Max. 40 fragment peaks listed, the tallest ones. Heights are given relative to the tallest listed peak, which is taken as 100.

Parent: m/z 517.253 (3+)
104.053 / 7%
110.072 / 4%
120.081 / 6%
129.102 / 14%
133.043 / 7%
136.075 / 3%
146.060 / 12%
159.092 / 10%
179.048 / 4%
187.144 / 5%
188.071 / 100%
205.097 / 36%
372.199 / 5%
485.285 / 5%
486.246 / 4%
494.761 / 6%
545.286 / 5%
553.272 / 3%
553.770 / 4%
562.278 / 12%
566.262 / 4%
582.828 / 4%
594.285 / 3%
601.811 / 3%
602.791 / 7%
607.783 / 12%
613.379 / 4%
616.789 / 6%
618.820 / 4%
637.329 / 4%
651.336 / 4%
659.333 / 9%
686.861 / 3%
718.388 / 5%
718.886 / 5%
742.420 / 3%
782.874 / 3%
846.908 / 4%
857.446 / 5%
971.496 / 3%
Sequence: NTRLKEDGGC(cam)TIW
Match confidence: firm
Runners-up: none found
Formula: C65H104N20O22S
Monoisotopic mass: 1548.7355 Da
Bond coverage: 9 of 12
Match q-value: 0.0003
Source protein: ATP-dependent RNA helicase DDX1 (DDX1, Q92499)
Location: 640-652
Protein's organism: Homo sapiens
Annotation:
imm C(cam)	133.043
imm W	159.092
y1	205.097
b3	372.199
b4	485.285
b9 2+	486.246
b10 2+	566.262
b11-H2O 2+	607.783
b5	613.379
b11 2+	616.789
b6	742.420
b7	857.446
b9	971.496

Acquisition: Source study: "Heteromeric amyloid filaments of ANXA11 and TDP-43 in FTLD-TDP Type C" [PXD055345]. Sample: Homo sapiens. Experimental condition: material: prefrontal cortex, sarkosyl-insoluble filament extract; clinical group: FTLD-TDP type C; extract: sarkosyl-insoluble, chymotrypsin digest; fraction: 3. Proteins were subjected to digestion with chymotrypsin. The measurements used Q Exactive Plus as the mass spectrometer and HCD for fragmentation.